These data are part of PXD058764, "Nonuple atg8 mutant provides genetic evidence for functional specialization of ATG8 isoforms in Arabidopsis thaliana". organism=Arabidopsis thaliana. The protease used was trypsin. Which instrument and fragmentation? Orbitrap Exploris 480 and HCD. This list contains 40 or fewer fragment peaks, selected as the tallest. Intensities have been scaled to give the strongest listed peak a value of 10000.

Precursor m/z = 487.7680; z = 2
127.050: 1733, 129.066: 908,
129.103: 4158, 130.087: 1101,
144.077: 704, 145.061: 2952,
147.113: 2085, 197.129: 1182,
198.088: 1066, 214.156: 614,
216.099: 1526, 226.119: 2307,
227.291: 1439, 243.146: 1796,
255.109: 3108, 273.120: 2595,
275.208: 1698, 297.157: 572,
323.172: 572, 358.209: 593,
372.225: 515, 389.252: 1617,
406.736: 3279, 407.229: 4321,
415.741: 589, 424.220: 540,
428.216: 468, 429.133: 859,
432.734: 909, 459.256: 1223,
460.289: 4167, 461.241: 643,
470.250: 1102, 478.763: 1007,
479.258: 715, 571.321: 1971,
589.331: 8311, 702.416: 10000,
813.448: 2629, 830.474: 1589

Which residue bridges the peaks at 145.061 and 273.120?
Observed difference: 128.059. Matching residue: glutamine (Q). Residue mass: 128.059.

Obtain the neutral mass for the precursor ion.
From (m/z − 1.00728) × 2 we get 973.521 Da.

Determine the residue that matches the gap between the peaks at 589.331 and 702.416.
For a gap of 113.085, the match is leucine or isoleucine (L/I), with residue mass 113.084.

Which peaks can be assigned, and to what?
y1 +K 147.113, y2 +K 275.208, y3 +N 389.252, y4 +A 460.289, y5 +E 589.331, y6 +L 702.416, y7 +Q 830.474, y7(2+) 415.741, y8(2+) +S 459.256, b2 +GS 145.061, b3 +Q 273.120, y1-H2O 129.103, y1-NH3 130.087, y3-NH3 372.225, y5-H2O 571.321, y7-NH3 813.448, y7-H2O(2+) 406.736, y7-NH3(2+) 407.229, b2-H2O 127.050, b3-H2O 255.109, parent-H2O(2+) 478.763, parent-NH3(2+) 479.258, internal SQ-H2O 198.088, internal SQ 216.099, internal NK 243.146, internal LEAN 428.216

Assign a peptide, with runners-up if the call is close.
GSQLEANKK
ID confidence: 99%